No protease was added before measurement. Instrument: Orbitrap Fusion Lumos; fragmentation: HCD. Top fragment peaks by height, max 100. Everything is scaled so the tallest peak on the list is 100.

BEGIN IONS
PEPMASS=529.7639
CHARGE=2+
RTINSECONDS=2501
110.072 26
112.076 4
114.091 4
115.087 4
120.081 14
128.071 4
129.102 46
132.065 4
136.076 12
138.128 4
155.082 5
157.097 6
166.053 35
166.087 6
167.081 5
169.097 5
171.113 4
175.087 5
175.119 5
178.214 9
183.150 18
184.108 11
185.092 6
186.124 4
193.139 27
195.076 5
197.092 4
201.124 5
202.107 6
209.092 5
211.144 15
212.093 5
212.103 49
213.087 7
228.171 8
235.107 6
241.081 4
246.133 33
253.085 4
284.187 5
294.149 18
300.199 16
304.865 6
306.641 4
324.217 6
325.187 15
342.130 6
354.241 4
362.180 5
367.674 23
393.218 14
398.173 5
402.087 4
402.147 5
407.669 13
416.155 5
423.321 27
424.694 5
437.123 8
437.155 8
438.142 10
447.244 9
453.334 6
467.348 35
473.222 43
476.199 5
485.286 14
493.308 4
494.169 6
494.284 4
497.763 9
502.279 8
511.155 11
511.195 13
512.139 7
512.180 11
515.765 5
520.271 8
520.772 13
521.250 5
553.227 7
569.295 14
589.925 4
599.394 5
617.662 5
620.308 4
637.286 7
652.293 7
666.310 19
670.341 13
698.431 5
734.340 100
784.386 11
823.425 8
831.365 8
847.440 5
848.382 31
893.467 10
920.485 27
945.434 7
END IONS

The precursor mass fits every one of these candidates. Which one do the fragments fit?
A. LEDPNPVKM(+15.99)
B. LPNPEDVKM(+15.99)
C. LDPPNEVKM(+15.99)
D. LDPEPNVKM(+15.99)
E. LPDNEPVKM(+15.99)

It is B, LPNPEDVKM(+15.99). Count the b and y ions that match: 8 for A, 15 for B, 8 for C, 8 for D and 11 for E.

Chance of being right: 0.99
Peak labels: 166.05 y_1+, 183.15 a_2+, 211.14 b_2+, 294.15 y_2+, 325.19 b_3+, 342.13 internal-PED, 367.67 y_6++, 393.22 y_3+, 424.69 y_7++, 447.24 b_8++, 473.22 y_8++, 497.76 p-CH4SO++, 521.25 p-NH3++, 553.23 internal-PNPED, 569.30 internal-PEDVK, 637.29 y_5+, 652.29 internal-PNPEDV, 666.31 b_6+, 670.34 y_6-CH4SO+, 734.34 y_6+, 784.39 y_7-CH4SO+, 848.38 y_7+, 893.47 b_8+, 945.43 y_8+